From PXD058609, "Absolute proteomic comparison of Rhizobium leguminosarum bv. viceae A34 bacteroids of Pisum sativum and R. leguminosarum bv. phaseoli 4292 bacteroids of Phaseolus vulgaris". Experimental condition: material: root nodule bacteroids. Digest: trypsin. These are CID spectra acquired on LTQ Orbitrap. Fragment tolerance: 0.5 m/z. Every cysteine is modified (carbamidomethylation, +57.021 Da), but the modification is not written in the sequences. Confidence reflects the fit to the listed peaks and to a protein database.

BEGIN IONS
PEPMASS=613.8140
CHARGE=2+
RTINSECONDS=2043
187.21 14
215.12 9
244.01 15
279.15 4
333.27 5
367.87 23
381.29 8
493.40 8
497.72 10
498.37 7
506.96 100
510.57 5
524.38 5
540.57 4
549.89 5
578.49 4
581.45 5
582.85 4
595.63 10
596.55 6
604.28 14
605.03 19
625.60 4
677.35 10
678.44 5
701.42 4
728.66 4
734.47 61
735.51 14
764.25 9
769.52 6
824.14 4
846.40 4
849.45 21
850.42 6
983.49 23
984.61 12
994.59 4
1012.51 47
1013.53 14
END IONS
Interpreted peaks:
244.01: y2
381.29: y3
677.35: y6
734.47: y7
367.87: y7^2
849.45: y8
1012.51: y9
506.96: y9^2
215.12: b2
493.40: b4
846.40: b8
983.49: b9
994.59: y9-18
187.21: a2
605.03: precursor-18^2
678.44: y6+i
735.51: y7+i
850.42: y8+i
984.61: b9+i
1013.53: y9+i
Top candidate: TIYDGPAQHPK (confidence 0.99)
Theoretical neutral mass: 1225.6091 Da
Precursor mass error: +3.5 ppm
Intensity explained: 78%
Backbone bonds with an ion: 6 of 10
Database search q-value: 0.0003
Protein's organism: Rhizobium leguminosarum
Order not shown by the fragments: T1-I2, P6-Q8, P10-K11